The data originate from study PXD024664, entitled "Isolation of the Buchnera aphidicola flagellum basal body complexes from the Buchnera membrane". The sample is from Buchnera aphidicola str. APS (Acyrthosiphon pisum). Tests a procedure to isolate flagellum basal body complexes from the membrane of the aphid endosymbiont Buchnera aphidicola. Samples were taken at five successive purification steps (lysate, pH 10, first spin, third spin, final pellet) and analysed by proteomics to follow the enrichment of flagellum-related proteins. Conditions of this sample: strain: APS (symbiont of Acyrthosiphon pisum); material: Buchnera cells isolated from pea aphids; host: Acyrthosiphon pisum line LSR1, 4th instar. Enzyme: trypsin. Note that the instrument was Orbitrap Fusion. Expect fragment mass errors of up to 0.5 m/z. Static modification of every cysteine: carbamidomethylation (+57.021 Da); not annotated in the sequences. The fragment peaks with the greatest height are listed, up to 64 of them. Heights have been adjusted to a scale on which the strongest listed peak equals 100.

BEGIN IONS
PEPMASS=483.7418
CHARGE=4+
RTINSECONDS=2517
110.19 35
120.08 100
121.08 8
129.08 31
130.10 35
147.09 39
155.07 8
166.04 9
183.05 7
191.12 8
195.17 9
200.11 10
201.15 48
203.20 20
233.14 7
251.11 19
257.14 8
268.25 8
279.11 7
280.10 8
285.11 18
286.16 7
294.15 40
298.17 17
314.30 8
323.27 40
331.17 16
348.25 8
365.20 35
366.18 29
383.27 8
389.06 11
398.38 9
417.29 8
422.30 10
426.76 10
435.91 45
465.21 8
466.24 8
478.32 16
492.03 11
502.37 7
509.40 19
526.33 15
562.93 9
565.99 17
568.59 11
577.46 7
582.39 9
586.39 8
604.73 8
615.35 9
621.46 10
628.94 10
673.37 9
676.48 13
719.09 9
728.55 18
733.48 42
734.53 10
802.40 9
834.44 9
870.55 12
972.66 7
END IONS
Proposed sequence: DIHCFELFHGPTLAFK
How sure: 0.99
Modified residues: only the fixed ones
Formula: C91H130N22O23S
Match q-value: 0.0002
Labelled peaks: imm H 110.19 | imm F 120.08 | y1-18 129.08 | y1-17 130.10 | y1 147.09 | y3(2+) 183.05 | a2 201.15 | y2 294.15 | y3-17 or b3-18 348.25 | y3 365.20 | y8-18(2+) 426.76 | y8(2+) 435.91 | y4 478.32 | y9(2+) 509.40 | b4 526.33 | y10(2+) 565.99 | y11-18(2+) 621.46 | b10(2+) 628.94 | b5 673.37 | y6 676.48 | b12-18(2+) 719.09 | y7 733.48 | y7 13C 734.53 | b6 802.40 | y8 870.55